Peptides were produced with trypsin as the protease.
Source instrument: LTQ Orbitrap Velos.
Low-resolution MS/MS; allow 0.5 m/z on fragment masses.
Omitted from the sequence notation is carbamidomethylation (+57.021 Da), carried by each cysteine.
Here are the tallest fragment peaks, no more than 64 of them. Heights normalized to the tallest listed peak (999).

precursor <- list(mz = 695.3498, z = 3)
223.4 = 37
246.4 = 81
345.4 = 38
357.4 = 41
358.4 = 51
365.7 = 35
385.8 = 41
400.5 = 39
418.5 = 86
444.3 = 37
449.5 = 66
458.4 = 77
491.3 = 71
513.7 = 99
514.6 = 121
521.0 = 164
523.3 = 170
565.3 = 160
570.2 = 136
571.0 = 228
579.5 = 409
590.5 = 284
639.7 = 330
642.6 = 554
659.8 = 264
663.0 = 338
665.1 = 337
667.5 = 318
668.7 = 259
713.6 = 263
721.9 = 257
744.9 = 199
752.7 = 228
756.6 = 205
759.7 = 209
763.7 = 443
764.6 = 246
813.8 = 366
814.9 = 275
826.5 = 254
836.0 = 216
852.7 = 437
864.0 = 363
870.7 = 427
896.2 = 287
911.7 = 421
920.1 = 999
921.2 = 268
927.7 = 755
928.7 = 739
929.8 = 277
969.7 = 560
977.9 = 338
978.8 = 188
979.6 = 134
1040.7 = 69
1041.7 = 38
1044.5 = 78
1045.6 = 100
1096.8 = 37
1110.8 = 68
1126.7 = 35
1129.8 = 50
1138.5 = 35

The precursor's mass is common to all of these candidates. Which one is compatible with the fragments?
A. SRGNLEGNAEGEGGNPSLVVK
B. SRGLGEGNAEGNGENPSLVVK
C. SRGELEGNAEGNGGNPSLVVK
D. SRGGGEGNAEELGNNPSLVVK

D, peptide SRGGGEGNAEELGNNPSLVVK. Matches (b and y ions) = 14 for A, 15 for B, 14 for C and 19 for D.

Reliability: 0.99
Interpreted peaks: 246.4 y2 | 345.4 y3 | 449.5 b10-H2O²⁺ | 521.0 y10²⁺ | 579.5 b12²⁺ | 642.6 y6 | 665.1 b14²⁺ | 721.9 b15²⁺ | 756.6 y7 | 813.8 b17²⁺ | 864.0 y17²⁺ | 870.7 y8 | 920.1 b19²⁺ | 927.7 y9 | 969.7 b20²⁺ | 1040.7 y10 | 1041.7 y10+i | 1044.5 b11